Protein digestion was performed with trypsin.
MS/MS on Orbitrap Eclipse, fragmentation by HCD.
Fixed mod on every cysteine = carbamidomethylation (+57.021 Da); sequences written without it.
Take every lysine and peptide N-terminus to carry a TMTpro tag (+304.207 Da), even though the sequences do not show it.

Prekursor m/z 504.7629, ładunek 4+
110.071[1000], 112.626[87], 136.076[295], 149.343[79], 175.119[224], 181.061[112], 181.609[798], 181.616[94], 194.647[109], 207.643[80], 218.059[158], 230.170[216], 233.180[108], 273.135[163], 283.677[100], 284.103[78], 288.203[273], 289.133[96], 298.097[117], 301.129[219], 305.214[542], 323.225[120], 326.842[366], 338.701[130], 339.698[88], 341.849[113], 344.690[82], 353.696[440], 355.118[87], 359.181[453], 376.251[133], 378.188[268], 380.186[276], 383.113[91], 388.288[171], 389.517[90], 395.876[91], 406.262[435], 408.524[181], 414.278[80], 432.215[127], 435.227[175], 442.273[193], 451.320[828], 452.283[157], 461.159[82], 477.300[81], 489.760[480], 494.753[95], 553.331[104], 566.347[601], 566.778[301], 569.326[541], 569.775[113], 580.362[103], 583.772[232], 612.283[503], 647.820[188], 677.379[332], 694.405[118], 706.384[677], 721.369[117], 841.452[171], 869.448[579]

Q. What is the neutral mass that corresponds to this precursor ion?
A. 2015.022 Da, where the mass equals 4 times (m/z − 1.00728).

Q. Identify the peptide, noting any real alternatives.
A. TYHYHCGVQDK (confidence 0.99)

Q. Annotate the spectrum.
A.
m/z 451.320: y1 +K
m/z 566.347: y2 +D
m/z 283.677: y2^2
m/z 694.405: y3 +Q
m/z 406.262: b1 +T
m/z 569.326: b2 +Y
m/z 706.384: b3 +H
m/z 353.696: b3^2
m/z 869.448: b4 +Y
m/z 435.227: b4^2
m/z 583.772: b6^2 +HC
m/z 389.517: b6^3
m/z 612.283: b7^2 +G
m/z 408.524: b7^3
m/z 677.379: y3-NH3
m/z 338.701: y3-H2O^2
m/z 344.690: b3-H2O^2
m/z 494.753: b5-H2O^2
m/z 841.452: a4
m/z 218.059: int(CG)
m/z 273.135: int(YH-CO)
m/z 298.097: int(HC)
m/z 301.129: int(YH)
m/z 355.118: int(HCG)
m/z 461.159: int(YHC)
m/z 110.071: H immonium
m/z 136.076: Y immonium
m/z 305.214: whole tag